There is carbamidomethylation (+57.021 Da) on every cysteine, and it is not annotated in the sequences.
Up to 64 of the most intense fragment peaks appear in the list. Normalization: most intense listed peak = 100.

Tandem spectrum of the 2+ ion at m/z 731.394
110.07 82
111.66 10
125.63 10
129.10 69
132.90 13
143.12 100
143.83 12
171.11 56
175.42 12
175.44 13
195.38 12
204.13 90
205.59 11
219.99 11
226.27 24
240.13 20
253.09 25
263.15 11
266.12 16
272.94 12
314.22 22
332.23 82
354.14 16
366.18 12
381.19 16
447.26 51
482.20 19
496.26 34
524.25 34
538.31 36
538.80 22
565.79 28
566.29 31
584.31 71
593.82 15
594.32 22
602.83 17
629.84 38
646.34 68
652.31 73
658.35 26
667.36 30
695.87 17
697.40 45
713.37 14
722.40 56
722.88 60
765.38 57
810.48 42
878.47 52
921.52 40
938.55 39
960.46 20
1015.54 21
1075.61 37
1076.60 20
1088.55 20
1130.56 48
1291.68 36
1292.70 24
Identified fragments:
* 204.13 = y2
* 332.23 = y3
* 447.26 = y4
* 584.31 = y5
* 697.40 = y6
* 810.48 = y7
* 938.55 = y8
* 1075.61 = y9
* 538.31 = y9^2
* 602.83 = y10^2
* 1291.68 = y11
* 646.34 = y11^2
* 695.87 = y12^2
* 171.11 = b2
* 524.25 = b5
* 652.31 = b6
* 765.38 = b7
* 878.47 = b8
* 1015.54 = b9
* 1130.56 = b10
* 565.79 = b10^2
* 629.84 = b11^2
* 658.35 = b12^2
* 129.10 = y1-H2O
* 314.22 = y3-H2O
* 921.52 = y8-NH3
* 593.82 = y10-H2O^2
* 594.32 = y10-NH3^2
* 240.13 = b3-H2O
* 143.12 = a2
* 496.26 = a5
* 722.40 = prec-H2O^2
* 722.88 = prec-NH3^2
* 253.09 = internal HD
* 266.12 = internal HQ
* 366.18 = internal LHD
* 381.19 = internal HDK
* 110.07 = Imm-H
* 566.29 = b10^2 13C
Match: AVSEHQLLHDKGK
Chance of being right: 99%
PTMs: none; Monoisotopic mass: 1460.7736 Da; Matched intensity: 83%; Backbone bonds with an ion: 12 of 12; Species: Homo sapiens; Order not fixed by the main ion series: none

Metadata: Source organism: Homo sapiens. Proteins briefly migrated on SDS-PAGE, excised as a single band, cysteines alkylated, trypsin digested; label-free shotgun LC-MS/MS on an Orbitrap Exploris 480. Sample details: material: ancient tooth. Peptides were produced with trypsin as the protease. Data were collected on Orbitrap Exploris 480.